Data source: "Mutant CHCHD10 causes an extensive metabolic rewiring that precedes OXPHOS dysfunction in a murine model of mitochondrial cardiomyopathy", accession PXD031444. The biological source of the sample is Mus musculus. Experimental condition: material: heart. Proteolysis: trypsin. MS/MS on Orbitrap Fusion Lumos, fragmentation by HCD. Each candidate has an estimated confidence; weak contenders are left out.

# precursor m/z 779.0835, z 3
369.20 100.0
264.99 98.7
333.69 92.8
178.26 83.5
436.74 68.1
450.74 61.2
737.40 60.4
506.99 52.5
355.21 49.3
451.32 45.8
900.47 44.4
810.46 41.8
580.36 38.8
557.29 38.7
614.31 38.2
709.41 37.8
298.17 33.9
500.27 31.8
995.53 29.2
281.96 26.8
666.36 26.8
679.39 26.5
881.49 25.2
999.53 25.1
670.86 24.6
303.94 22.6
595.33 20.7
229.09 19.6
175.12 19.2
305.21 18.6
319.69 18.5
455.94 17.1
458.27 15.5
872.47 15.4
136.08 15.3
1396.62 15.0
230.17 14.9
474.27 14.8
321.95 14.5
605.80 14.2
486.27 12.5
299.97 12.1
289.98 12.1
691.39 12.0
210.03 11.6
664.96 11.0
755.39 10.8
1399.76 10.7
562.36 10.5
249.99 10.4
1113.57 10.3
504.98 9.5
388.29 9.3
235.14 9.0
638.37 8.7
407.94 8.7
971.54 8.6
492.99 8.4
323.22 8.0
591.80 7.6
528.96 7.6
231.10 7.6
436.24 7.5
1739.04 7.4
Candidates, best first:
#1 (+304.21)-H(+15.99)HAAYVNNLNATEEK(+304.21), probability 0.85
#2 none of these, probability 0.15
PTMs: a TMTpro tag on the N-terminus, oxidation on H1 and a TMTpro tag on K15 | Elemental formula: C89[13C]14H161N25[15N]4O32 | Mass error: +3.1 ppm | Matched intensity: 61% | Cleavages seen: 14 of 14 | From protein: Superoxide dismutase [Mn], mitochondrial (Sod2, P09671) | Position in protein: 54-68 | Taxon: Mus musculus | Order taken from the database: none
Labelled peaks:
ion	m/z
imm(Y)	136.08
internal NN	229.09
internal TE	231.10
b2++	298.17
whole tag	305.21
b3++	333.69
y3++	355.21
b4++	369.20
b5++	450.74
y1	451.32
b1	458.27
b6++	500.27
b7++	557.29
y2-H2O	562.36
y2	580.36
b2	595.33
b8-NH3++	605.80
b8++	614.31
a3	638.37
b3	666.36
b9++	670.86
y3-H2O	691.39
y3	709.41
b4	737.40
y4	810.46
a5	872.47
y5	881.49
b5	900.47
a6	971.54
y6	995.53
b6	999.53
b7	1113.57